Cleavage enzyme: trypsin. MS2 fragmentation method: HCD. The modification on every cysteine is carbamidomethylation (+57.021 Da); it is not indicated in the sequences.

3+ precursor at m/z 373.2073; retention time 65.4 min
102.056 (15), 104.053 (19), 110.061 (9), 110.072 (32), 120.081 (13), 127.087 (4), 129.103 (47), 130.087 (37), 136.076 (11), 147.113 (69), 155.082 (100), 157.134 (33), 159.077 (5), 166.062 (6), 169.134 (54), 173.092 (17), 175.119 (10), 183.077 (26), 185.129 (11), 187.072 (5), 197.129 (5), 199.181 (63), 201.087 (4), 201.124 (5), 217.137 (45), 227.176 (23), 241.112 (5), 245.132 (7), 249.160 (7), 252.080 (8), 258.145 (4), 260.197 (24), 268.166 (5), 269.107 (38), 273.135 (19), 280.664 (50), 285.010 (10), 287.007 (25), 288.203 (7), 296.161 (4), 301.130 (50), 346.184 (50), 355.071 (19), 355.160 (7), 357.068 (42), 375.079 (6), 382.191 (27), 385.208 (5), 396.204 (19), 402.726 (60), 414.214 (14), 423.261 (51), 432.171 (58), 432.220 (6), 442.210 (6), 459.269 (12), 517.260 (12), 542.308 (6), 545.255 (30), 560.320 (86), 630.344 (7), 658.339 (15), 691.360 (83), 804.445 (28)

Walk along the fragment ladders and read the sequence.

The precursor's neutral mass is 1116.600 Da, given m/z 373.2073 and charge 3+.

With water plus a proton (19.018) as the starting point, the y ladder from the C-terminus reads:
y1 147.113: +128.095 = K
y2 260.197: +113.084 = L/I
y3 423.261: +163.064 = Y
y4 560.320: +137.059 = H
y5 691.360: +131.040 = M
y6 804.445: +113.085 = L/I
Interval from the last y ion to the full peptide (MH+): 313.16 = a gap that this step does not resolve

What the steps support is <gap 313.16>LMHYLK; they leave the rest open. L stands for leucine or isoleucine, which have the same mass.

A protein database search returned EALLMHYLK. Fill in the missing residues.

313.16: EAL, 313.164 by calculation
Its calculated mass is 1116.600 Da, and the precursor gives 1116.600.

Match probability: 0.99
Fragment matches: 147.11 (y1) | 260.20 (y2) | 423.26 (y3) | 560.32 (y4) | 280.66 (y4^2) | 691.36 (y5) | 346.18 (y5^2) | 804.45 (y6) | 402.73 (y6^2) | 459.27 (y7^2) | 201.09 (b2) | 129.10 (y1-18) | 130.09 (y1-17) | 542.31 (y4-18) | 183.08 (b2-18) | 296.16 (b3-18) | 102.06 (a1) | 173.09 (a2) | 157.13 (int(AL-28)) | 185.13 (int(AL)) | 199.18 (int(LL-28)) | 217.14 (int(LM-28)) | 227.18 (int(LL)) | 241.11 (int(MH-28)) | 245.13 (int(LM)) | 269.11 (int(MH)) | 273.14 (int(HY-28)) | 301.13 (int(HY)) | 382.19 (int(LMH)) | 414.21 (int(HYL)) | 432.17 (int(MHY)) | 545.26 (int(LMHY)) | 104.05 (imm M) | 110.07 (imm H) | 136.08 (imm Y)